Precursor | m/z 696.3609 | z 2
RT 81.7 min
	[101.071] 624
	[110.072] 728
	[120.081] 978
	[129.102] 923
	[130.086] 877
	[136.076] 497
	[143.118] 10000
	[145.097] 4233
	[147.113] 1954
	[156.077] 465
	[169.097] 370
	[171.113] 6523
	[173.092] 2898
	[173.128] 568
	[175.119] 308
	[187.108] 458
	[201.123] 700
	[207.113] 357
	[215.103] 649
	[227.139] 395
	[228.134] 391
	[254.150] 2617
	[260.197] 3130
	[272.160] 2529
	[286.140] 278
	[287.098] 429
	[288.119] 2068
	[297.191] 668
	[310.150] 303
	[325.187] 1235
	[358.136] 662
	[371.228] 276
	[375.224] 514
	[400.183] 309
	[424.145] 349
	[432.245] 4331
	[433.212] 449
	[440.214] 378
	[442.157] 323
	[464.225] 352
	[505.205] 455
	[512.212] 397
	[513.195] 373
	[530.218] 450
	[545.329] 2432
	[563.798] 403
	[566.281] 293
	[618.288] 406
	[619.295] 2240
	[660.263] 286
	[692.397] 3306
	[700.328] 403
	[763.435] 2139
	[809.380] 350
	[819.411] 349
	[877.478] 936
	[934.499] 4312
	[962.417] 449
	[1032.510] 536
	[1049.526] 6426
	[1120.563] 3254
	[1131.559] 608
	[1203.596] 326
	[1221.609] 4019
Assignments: 147.113 [y1 +K], 260.197 [y2 +I], 375.224 [y3 +D], 432.245 [y4 +G], 545.329 [y5 +I], 692.397 [y6 +F], 763.435 [y7 +A], 877.478 [y8 +N], 934.499 [y9 +G], 1049.526 [y10 +D], 1120.563 [y11 +A], 1221.609 [y12 +T], 171.113 [b2 +AV], 272.160 [b3 +T], 700.328 [b8], 129.102 [y1-H2O], 130.086 [y1-NH3], 1203.596 [y12-H2O], 254.150 [b3-H2O], 325.187 [b4-H2O], 440.214 [b5-H2O], 143.118 [a2], 145.097 [internal-TA-CO], 173.092 [internal-TA], 173.128 [internal-VT-CO], 201.123 [internal-VT], 286.140 [internal-IGD], 287.098 [internal-DGN], 288.119 [internal-TAD], 358.136 [internal-ADGN], 120.081 [Imm-F]
Best hit: AVTADGNAFIGDIK
Probability correct: 0.99
Mods: none
Formula: C61H98N16O21
Theoretical neutral mass: 1390.7092 Da
Protein: Inter-alpha-trypsin inhibitor heavy chain H1 (ITIH1, P19827)
Protein positions: 101-114
Species: Homo sapiens
Order not fixed by the main ion series: A1-V2

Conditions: The sample under study is from Homo sapiens. Conditions of this sample: extract: depleted plasma, basic reversed-phase peptide fraction; fraction: 1. These are HCD spectra.